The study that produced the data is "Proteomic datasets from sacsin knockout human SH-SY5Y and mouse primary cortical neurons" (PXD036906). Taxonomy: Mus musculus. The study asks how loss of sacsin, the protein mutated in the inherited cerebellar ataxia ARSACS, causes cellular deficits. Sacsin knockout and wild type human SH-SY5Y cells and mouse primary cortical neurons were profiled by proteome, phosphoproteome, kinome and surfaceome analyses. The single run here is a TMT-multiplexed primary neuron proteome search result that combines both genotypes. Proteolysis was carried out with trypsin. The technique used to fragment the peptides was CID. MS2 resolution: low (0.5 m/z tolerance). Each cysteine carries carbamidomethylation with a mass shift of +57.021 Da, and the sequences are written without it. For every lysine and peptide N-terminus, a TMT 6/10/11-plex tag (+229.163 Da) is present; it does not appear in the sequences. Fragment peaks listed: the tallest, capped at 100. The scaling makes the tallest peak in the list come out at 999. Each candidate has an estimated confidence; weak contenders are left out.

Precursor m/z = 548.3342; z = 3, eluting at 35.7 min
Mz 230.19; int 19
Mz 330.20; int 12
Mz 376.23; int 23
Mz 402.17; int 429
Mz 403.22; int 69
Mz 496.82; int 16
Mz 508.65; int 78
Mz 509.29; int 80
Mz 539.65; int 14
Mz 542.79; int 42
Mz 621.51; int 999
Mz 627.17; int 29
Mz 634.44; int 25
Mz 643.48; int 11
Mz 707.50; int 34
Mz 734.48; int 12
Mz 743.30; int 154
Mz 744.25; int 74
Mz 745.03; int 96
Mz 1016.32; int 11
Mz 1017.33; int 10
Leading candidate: GDPQPWKK [90%]
Modified residues: only the fixed ones
Elemental formula: C68[13C]12H126N15[15N]3O18
Calculated monoisotopic mass: 1641.9811 Da
Precursor error: -0.2 ppm
Matched intensity: 74%
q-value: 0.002
Organism: Mus musculus
Stretches of unproven order: G1-D2, P3-Q4, P5-K7
Ion assignments:
376.23	y1
509.29	y4²⁺
621.51	y6²⁺
402.17	b2
627.17	b4
634.44	b7²⁺
403.22	b2+i